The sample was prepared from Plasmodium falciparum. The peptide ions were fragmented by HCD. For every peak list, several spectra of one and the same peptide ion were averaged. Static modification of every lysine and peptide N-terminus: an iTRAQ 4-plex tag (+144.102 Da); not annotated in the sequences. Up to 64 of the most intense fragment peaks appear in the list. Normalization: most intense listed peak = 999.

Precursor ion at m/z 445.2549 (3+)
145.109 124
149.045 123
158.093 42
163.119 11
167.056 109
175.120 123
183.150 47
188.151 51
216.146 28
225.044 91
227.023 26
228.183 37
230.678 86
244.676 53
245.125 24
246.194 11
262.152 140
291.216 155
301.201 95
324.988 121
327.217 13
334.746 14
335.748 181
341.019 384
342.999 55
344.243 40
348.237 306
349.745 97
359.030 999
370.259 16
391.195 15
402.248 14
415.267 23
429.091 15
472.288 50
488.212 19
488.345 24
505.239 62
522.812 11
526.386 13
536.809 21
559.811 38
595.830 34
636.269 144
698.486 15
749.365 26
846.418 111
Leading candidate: AKPIMNESR
Confidence: 99%
Stretches of unproven order: none
Peak assignments:
  175.12 y1
  262.15 y2
  391.20 y3
  505.24 y4
  749.37 y6
  846.42 y7
  559.81 y8 2+
  216.15 b1
  488.35 b2
  244.68 b2 2+
  698.49 b4
  349.75 b4 2+
  415.27 b5 2+
  472.29 b6 2+
  536.81 b7 2+
  158.09 y1-NH3
  245.13 y2-NH3
  488.21 y4-NH3
  188.15 a1
  145.11 whole tag